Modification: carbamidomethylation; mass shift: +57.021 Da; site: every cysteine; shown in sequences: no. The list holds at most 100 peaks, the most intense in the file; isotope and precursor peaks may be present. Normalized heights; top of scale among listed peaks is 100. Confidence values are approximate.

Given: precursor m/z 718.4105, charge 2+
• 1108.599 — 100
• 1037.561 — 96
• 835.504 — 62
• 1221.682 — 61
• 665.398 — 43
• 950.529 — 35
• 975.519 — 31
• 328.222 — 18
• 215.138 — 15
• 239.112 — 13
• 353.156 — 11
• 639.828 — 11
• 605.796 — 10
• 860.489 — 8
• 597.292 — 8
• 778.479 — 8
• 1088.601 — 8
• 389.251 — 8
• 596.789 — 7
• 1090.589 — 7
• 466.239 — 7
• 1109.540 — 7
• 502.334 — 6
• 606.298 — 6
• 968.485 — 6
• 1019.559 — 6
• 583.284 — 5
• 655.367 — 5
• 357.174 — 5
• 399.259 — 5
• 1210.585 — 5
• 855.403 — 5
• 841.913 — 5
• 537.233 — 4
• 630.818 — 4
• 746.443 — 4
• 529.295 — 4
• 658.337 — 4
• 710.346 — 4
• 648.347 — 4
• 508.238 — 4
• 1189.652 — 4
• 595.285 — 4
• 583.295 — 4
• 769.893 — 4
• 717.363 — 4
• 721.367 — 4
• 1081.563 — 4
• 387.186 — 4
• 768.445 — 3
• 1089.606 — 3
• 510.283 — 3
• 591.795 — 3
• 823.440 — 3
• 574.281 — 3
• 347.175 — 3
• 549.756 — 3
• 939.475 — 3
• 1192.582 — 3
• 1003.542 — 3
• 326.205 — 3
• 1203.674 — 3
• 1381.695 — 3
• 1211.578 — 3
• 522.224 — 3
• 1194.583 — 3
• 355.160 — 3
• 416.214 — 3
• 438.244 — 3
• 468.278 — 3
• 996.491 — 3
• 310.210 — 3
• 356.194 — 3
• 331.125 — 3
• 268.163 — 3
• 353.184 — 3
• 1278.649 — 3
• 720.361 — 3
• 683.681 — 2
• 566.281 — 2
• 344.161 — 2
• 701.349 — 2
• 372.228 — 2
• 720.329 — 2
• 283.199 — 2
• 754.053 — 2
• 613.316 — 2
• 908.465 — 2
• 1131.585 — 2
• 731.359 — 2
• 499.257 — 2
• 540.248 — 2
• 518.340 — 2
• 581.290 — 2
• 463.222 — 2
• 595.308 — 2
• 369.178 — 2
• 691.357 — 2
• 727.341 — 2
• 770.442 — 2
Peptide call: TLLASDGIYITLR (99%)
Modifications: none
Calculated monoisotopic mass: 1434.8082 Da
Precursor error: -1.2 ppm
Bonds covered: 9 of 12
Specificity: one end was not made by the enzyme
Residues the ladder does not order: T1-L2, T11-R13
Fragment annotation: y3 (389.251), y4 (502.334), y5 (665.398), y6 (778.479), y7 (835.504), y8 (950.529), y9 (1037.561), y10 (1108.599), y11 (1221.682), b2 (215.138), b3 (328.222), b4 (399.259), b7 (658.337), y3-17 (372.228), y9-18 (1019.559), y9-18(2+) (510.283), y10-18 (1090.589), y11-18 (1203.674), b3-18 (310.210), b5-18 (468.278), internal ASDG (331.125), internal LASD (387.186)

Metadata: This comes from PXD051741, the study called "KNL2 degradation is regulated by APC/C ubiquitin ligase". Sample origin: Arabidopsis thaliana. Digestion was done with trypsin. Data were collected on maXis.